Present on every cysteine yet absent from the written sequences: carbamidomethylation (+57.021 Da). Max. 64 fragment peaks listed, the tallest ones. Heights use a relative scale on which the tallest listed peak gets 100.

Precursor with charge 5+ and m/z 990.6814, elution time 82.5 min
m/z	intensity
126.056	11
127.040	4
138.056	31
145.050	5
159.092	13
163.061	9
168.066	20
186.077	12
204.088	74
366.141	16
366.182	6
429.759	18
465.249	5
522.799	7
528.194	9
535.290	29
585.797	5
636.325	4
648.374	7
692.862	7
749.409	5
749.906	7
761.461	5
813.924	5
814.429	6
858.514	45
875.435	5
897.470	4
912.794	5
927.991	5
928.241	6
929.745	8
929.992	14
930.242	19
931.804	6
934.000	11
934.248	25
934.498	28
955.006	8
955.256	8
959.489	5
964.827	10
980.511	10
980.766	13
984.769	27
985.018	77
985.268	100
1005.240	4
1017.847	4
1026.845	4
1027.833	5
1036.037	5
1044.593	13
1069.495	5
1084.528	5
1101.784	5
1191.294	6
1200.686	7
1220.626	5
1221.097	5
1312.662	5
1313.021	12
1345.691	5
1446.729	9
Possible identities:
1. DIHVVHFHGQTLLEN[Glycan:HexNAc2Hex5]GTQQHQLGVWPLLPGSFK, probability 0.90
Modified residues: an N-glycan of composition HexNAc2Hex5 on N15 | Chemical formula: C218H334N50O81 | Calculated mass: 4948.3553 Da | Mass error: +3.1 ppm | Cleavages seen: 13 of 32 | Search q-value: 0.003 | Observed mass: 4948.371 Da | Order taken from the database: D1-H3, V5-Q10, N15-L22, G23-V24, P29-K33
Peak identities:
126.056	11	unassigned
127.040	4	unassigned
138.056	31	HexNAc fragment oxonium
145.050	5	unassigned
159.092	13	imm W
163.061	9	unassigned
168.066	20	HexNAc-2H2O oxonium
186.077	12	HexNAc-H2O oxonium
204.088	74	HexNAc oxonium
366.141	16	HexHexNAc oxonium
366.182	6	b3
429.759	18	y8^2+
465.249	5	b4
522.799	7	y9^2+
528.194	9	Hex2HexNAc oxonium
535.290	29	y5
585.797	5	b10^2+
636.325	4	b11^2+
648.374	7	y6
692.862	7	b12^2+
749.409	5	b13^2+
749.906	7	b13^2+ isotope
761.461	5	y7
813.924	5	b14^2+
814.429	6	b14^2+ isotope
858.514	45	y8
875.435	5	unassigned
897.470	4	unassigned
912.794	5	unassigned
927.991	5	unassigned
928.241	6	unassigned
929.745	8	unassigned
929.992	14	unassigned
930.242	19	unassigned
931.804	6	unassigned
934.000	11	Y0^4+
934.248	25	Y0^4+ isotope
934.498	28	Y0^4+ 2nd isotope
955.006	8	unassigned
955.256	8	unassigned
959.489	5	unassigned
964.827	10	unassigned
980.511	10	unassigned
980.766	13	unassigned
984.769	27	Y1^4+
985.018	77	Y1^4+ isotope
985.268	100	Y1^4+ 2nd isotope
1005.240	4	unassigned
1017.847	4	unassigned
1026.845	4	unassigned
1027.833	5	unassigned
1036.037	5	unassigned
1044.593	13	y9
1069.495	5	unassigned
1084.528	5	unassigned
1101.784	5	unassigned
1191.294	6	unassigned
1200.686	7	y11
1220.626	5	unassigned
1221.097	5	unassigned
1312.662	5	unassigned
1313.021	12	unassigned
1345.691	5	unassigned
1446.729	9	unassigned

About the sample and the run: The peptides result from digestion with trypsin. Instrument: Orbitrap Fusion Lumos (fragmentation by HCD).